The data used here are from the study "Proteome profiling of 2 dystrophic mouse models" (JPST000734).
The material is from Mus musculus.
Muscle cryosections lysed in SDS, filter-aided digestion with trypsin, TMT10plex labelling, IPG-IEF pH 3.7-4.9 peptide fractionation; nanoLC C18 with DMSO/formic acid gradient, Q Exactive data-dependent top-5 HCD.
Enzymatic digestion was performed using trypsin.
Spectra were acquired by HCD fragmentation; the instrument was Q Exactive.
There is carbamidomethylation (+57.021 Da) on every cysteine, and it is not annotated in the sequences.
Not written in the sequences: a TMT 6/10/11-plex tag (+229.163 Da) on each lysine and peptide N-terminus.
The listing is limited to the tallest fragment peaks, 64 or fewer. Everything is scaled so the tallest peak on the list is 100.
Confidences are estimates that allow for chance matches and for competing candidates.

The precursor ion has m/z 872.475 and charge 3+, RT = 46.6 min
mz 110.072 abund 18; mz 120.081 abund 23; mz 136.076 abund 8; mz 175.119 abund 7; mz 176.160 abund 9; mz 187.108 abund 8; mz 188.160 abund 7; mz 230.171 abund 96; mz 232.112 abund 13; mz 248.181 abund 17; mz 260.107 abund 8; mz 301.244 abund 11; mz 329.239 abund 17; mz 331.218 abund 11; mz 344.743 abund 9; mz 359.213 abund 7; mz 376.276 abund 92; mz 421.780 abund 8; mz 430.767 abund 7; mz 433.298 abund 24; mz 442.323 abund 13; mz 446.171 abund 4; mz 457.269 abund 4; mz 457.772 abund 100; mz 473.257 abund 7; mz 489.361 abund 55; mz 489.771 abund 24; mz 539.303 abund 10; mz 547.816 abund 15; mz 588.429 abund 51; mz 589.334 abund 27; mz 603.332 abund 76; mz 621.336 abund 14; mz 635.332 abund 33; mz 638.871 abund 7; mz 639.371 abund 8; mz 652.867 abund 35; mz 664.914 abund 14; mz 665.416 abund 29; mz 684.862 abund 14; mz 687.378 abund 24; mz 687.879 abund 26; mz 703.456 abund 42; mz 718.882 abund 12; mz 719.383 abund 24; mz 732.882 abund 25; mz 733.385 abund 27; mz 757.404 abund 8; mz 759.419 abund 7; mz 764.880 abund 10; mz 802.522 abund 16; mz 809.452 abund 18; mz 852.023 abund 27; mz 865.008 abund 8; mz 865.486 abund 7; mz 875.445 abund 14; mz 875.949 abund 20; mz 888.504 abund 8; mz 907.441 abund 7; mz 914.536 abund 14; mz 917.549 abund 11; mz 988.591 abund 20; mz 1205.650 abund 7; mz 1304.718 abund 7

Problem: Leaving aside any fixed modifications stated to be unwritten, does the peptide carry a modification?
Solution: Yes, the peptide bears oxidation on M3.

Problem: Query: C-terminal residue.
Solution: K, lysine.

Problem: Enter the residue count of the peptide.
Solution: 16 residues.

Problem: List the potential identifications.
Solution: EKM(ox)DYQVCVADVDVLK [secure, 99%]

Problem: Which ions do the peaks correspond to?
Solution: 136.08: imm Y; 230.17: cleaved tag; 331.22: a1; 359.21: b1; 376.28: y1; 446.17: internal CVAD; 489.36: y2; 489.77: b4^2+; 588.43: y3; 635.33: b6^2+; 684.86: b7^2+; 703.46: y4; 764.88: b8^2+; 802.52: y5; 907.44: b11^2+; 914.54: b4-CH4SO; 917.55: y6; 988.59: y7; 1205.65: b6-CH4SO; 1304.72: b7-CH4SO

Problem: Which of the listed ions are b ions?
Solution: b1, b4, b6, b7, b8 and b11.

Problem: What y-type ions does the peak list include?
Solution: y1, y2, y3, y4, y5, y6 and y7.

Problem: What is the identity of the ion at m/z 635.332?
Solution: The signal at m/z 635.332 corresponds to b6^2+, namely the first 6 residues (EKMDYQ), charge 2+.

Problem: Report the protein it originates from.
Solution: Threonine synthase-like 1 (Thnsl1, Q8BH55), residues 716 to 731.